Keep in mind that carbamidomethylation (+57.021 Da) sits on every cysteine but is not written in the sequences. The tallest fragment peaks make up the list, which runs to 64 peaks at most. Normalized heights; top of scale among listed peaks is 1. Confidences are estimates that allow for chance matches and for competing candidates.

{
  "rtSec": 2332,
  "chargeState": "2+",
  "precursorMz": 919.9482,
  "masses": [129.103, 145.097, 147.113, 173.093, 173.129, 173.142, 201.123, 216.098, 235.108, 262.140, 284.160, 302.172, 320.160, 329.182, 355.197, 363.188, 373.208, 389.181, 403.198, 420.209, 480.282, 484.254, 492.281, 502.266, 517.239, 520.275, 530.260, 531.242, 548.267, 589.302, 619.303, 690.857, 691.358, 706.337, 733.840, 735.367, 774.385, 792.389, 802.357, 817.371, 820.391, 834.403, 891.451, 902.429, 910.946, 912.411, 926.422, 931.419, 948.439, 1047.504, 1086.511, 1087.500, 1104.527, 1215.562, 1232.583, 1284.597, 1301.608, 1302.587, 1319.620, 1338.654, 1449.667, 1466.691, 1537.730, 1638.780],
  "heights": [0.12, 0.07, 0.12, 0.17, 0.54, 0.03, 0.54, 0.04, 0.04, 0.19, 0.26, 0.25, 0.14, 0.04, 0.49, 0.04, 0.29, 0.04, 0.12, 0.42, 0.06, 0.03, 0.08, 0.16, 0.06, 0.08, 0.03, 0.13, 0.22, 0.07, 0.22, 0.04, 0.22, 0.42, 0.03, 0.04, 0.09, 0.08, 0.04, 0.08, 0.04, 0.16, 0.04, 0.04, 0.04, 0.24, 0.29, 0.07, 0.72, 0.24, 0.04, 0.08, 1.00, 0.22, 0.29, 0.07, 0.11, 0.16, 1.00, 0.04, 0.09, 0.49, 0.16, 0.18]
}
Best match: TVTAFSQGVNQSAQGTDK [99%]
PTMs: none; Precursor mass error: +0.7 ppm; Intensity explained: 88%; Cleavages seen: 16 of 17; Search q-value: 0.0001; Order not fixed by the main ion series: T1-V2
Matched peaks:
147.113	y1
262.140	y2
363.188	y3
420.209	y4
548.267	y5
619.303	y6
706.337	y7
834.403	y8
948.439	y9
1047.504	y10
1104.527	y11
1232.583	y12
1319.620	y13
1466.691	y14
733.840	y14++
1537.730	y15
1638.780	y16
201.123	b2
302.172	b3
373.208	b4
520.275	b5
735.367	b7
792.389	b8
891.451	b9
129.103	y1-H2O
530.260	y5-H2O
531.242	y5-NH3
817.371	y8-NH3
931.419	y9-NH3
1086.511	y11-H2O
1087.500	y11-NH3
1215.562	y12-NH3
1301.608	y13-H2O
1302.587	y13-NH3
1449.667	y14-NH3
284.160	b3-H2O
355.197	b4-H2O
502.266	b5-H2O
589.302	b6-H2O
774.385	b8-H2O
173.129	a2
492.281	a5
910.946	p-H2O++
145.097	internal TA-CO
173.093	internal TA
216.098	internal SQ
235.108	internal FS
320.160	internal TAF

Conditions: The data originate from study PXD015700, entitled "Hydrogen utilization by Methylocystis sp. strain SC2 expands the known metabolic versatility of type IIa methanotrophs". Taxonomy: Methylocystis hydrogenophila. Sample conditions: strain: SC2; material: cells. Peptides were produced with trypsin as the protease. Which instrument? Q Exactive.